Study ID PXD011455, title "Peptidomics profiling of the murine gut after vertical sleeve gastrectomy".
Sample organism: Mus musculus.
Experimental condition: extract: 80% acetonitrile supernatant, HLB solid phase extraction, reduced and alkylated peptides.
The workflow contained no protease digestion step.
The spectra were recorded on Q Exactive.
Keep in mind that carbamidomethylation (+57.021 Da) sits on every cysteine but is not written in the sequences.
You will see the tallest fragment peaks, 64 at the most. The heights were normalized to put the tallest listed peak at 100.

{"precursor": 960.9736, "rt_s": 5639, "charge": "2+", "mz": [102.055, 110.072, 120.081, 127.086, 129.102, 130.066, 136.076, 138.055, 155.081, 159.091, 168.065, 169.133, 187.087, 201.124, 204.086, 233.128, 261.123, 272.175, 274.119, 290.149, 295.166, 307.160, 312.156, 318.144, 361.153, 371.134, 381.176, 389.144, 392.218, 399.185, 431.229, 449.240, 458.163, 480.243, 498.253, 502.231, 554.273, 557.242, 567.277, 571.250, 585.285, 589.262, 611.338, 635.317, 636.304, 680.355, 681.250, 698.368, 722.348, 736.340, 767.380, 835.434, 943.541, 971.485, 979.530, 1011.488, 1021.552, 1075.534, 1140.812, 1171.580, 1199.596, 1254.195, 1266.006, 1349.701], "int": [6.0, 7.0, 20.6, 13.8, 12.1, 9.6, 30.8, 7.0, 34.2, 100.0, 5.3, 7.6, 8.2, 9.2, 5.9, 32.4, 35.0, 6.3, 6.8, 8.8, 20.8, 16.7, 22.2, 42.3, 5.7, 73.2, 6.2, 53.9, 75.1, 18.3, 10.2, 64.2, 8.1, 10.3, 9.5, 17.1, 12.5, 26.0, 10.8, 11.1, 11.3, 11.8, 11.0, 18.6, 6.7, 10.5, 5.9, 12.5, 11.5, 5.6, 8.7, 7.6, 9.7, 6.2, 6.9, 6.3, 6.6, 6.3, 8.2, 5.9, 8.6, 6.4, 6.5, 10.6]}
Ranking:
1) DSWISPVDSVLSWGPYL [confident, 99%]
Elemental formula: C91H129N19O27 | Theoretical neutral mass: 1919.9305 Da | Precursor error: +1.1 ppm | Share of listed intensity explained: 70% | Cleavages seen: 9 of 16 | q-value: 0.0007
Peak assignments: {"295.166": "y2", "392.218": "y3", "449.240": "y4", "635.317": "y5", "722.348": "y6", "835.434": "y7", "389.144": "b3", "502.231": "b4", "589.262": "b5", "1199.596": "b11", "431.229": "y4-H2O", "371.134": "b3-H2O", "571.250": "b5-H2O", "767.380": "b7-H2O", "361.153": "a3", "127.086": "int. GP-CO", "155.081": "int. GP", "201.124": "int. IS", "233.128": "int. PY-CO", "261.123": "int. PY", "274.119": "int. SW", "312.156": "int. PVD", "318.144": "int. GPY", "399.185": "int. SPVD", "498.253": "int. PVDSV", "611.338": "int. PVDSVL", "136.076": "Y immonium", "159.091": "W immonium"}